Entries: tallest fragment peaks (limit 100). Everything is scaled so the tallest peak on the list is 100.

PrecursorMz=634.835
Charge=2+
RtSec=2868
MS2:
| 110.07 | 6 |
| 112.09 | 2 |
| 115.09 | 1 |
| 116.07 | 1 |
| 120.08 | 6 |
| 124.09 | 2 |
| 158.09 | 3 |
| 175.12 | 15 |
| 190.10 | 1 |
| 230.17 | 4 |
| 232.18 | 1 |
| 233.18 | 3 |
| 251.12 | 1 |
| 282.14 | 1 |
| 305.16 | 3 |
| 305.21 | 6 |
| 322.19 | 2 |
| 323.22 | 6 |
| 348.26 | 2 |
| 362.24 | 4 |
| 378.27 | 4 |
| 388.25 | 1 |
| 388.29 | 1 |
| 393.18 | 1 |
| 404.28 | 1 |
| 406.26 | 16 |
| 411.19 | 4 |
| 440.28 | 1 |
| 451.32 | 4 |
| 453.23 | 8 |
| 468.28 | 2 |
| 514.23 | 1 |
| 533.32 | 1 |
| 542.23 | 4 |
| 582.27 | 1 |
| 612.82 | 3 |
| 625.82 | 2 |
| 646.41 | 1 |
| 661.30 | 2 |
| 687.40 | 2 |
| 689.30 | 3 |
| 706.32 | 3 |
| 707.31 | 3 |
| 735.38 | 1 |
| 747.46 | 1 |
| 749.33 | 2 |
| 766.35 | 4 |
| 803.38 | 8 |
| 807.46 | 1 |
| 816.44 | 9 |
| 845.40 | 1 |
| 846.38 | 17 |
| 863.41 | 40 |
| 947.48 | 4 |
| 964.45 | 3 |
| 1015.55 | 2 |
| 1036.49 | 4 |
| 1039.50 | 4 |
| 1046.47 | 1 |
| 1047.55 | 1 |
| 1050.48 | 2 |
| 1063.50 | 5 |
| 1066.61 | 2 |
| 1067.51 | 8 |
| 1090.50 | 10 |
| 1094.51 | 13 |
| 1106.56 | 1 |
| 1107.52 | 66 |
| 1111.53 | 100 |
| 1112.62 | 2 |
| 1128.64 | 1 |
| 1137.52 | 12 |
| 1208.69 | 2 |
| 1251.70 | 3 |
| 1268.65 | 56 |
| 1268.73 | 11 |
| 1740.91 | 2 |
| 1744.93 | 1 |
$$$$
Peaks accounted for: y1 +R at 175.12, y2 +F at 322.19, y3 +M at 453.23, y4 +E at 582.27, y6 +PS at 766.35, y7 +P at 863.41, b1 +[TMTpro]-T at 406.26, b4 +PPS at 687.40, b5 +E at 816.44, b6 +M at 947.48, y1-NH3 at 158.09, y2-NH3 at 305.16, y6-NH3 at 749.33, y7-H2O at 845.40, y7-NH3 at 846.38, a1 at 378.27, internal PPS at 282.14, internal PPSE at 411.19, internal PPSEM at 542.23, internal PPSEMF at 689.30, imm(R-NH3) at 112.09, imm(F) at 120.08, whole tag at 305.21
Match: [TMTpro]-TPPSEMFR (0.99)
Modified residues: a TMTpro tag on the N-terminus
Molecular formula: C50[13C]7H90N12[15N]2O16S
Calculated mass: 1267.6555 Da
Explained intensity: 29%
Bonds covered: 6 of 7
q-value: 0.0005
Protein match: Cysteine--tRNA ligase, cytoplasmic (Cars1, A6HYC6)
Residues: 768-775
Taxon: Rattus norvegicus
Observed mass: 1267.655 Da
Residues whose order the peaks leave open: P3-S4

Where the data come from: The analysed material came from Rattus norvegicus. The sample: material: hippocampus; time: aged (70 weeks old at start); tmt mix: ethanol gavage and water gavage rats; fraction: 1. Cleaved with trypsin. These spectra were measured on Q Exactive HF.